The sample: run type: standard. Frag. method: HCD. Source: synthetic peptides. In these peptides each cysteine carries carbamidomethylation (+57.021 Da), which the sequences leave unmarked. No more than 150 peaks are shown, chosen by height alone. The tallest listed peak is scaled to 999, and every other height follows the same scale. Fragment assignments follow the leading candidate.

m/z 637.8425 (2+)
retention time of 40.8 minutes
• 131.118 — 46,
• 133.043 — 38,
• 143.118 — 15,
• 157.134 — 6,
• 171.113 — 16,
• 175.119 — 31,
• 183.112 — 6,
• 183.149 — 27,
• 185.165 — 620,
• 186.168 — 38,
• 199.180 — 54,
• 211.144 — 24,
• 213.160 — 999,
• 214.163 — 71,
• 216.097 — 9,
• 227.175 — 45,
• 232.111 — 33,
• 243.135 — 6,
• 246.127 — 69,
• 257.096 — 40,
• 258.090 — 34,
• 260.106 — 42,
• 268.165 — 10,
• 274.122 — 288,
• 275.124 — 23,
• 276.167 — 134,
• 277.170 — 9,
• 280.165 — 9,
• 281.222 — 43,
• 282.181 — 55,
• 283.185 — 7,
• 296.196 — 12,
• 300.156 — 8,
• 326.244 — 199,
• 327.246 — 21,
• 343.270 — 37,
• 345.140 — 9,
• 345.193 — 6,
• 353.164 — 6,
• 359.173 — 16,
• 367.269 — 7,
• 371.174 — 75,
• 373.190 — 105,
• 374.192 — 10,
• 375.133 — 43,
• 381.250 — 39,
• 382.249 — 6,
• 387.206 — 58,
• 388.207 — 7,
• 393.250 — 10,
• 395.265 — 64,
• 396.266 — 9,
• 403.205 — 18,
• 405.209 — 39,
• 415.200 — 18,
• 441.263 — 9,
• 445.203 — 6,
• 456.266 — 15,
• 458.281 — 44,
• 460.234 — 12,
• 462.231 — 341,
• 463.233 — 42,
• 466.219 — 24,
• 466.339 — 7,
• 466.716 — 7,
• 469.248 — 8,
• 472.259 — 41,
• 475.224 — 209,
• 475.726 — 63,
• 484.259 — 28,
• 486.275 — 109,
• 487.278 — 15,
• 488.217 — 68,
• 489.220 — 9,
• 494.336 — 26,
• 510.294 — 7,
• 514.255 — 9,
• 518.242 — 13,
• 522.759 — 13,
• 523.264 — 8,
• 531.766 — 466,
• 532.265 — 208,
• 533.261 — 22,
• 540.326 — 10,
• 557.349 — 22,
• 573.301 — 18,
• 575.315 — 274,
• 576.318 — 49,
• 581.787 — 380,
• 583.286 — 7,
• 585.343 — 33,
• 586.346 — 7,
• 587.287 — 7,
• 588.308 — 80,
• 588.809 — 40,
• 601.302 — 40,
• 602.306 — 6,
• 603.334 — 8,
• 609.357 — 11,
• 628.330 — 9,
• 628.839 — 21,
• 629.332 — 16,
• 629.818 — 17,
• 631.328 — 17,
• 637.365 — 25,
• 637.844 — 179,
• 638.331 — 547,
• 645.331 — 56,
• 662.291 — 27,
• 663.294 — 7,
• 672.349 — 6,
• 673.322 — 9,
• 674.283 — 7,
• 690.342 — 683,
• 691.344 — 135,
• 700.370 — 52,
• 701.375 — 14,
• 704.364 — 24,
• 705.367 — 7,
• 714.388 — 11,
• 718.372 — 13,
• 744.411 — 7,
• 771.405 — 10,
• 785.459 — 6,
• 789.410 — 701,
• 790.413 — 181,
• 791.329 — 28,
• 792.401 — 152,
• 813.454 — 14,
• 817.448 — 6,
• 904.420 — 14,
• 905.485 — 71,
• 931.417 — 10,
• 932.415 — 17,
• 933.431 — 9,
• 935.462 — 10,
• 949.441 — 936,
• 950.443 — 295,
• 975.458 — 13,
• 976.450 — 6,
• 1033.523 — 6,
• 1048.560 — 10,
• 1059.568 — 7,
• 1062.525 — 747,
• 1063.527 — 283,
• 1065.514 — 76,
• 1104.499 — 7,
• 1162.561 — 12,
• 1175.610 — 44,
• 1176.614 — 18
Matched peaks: immonium C(cam) at 133.043, int. IG-28 at 143.118, int. IG at 171.113, y1 at 175.119, a2 at 185.165, a2 isotope at 186.168, int. LL-28 at 199.180, b2 at 213.160, b2 isotope at 214.163, int. LL at 227.175, int. CV-28 at 232.111, int. LC-28 at 246.127, int. CV at 260.106, int. LC at 274.122, int. LC isotope at 275.124, y2 at 276.167, y2 isotope at 277.170, int. IGE at 300.156, b3 at 326.244, b3 isotope at 327.246, int. LCV at 373.190, int. LCV isotope at 374.192, int. CVD at 375.133, int. LLC at 387.206, int. LLC isotope at 388.207, y3 at 405.209, y4-17 at 445.203, a4 at 458.281, y4 at 462.231, y4 isotope at 463.233, y8-18^2+ at 466.219, y8-18^2+ isotope at 466.716, y8^2+ at 475.224, y8^2+ isotope at 475.726, b4 at 486.275, b4 isotope at 487.278, int. LCVD at 488.217, int. LCVD isotope at 489.220, y9-18^2+ at 522.759, y9-18^2+ isotope at 523.264, y9^2+ at 531.766, y9^2+ isotope at 532.265, a5 at 557.349, y5 at 575.315, y5 isotope at 576.318, b5 at 585.343, b5 isotope at 586.346, y10^2+ at 588.308, y10^2+ isotope at 588.809, prec-18^2+ at 628.839, prec-17^2+ at 629.332, prec^2+ at 637.844, y6-17 at 673.322, y6 at 690.342, y6 isotope at 691.344, b6 at 700.370, b6 isotope at 701.375, y7-18 at 771.405, a7 at 785.459, y7 at 789.410, y7 isotope at 790.413, b7 at 813.454, y8-17 at 932.415, y8 at 949.441, y8 isotope at 950.443, y9 at 1062.525, y9 isotope at 1063.527, y10 at 1175.610, y10 isotope at 1176.614
Best match: VLLCVDIGETR (prob. 0.99)
Modifications: only the fixed ones | Mass error: +0.3 ppm | Bonds covered: 10 of 10 | Order taken from the database: none